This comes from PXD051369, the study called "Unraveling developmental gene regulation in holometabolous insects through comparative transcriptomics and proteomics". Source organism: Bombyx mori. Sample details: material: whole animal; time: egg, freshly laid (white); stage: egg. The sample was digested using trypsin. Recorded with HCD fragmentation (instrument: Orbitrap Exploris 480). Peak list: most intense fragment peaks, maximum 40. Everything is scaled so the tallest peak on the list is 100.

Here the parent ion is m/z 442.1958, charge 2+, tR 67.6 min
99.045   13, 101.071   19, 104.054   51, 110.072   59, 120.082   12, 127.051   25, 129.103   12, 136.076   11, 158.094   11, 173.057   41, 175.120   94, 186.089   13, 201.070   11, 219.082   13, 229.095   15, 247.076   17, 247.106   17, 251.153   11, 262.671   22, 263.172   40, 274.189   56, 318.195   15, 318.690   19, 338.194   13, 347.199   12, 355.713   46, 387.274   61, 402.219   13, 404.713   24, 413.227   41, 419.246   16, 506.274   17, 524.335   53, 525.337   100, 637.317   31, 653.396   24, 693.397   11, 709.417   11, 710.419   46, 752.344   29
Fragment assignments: 104.054 (imm(M)), 120.082 (imm(F)), 158.094 (y1-NH3), 175.120 (y1), 219.082 (a2), 247.076 (b2), 402.219 (y3-NH3), 419.246 (y3), 506.274 (y4), 637.317 (y5), 752.344 (y6)
Top candidate: MDMSPFR 99%
Chemical formula: C37H58N10O11S2 | Theoretical neutral mass: 882.3728 Da | Mass error: +4.8 ppm | Bonds covered: 5 of 6 | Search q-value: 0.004 | Precursor neutral mass: 882.377 Da | Peptide ends: one end was not made by the enzyme | Order not fixed by the main ion series: P5-F6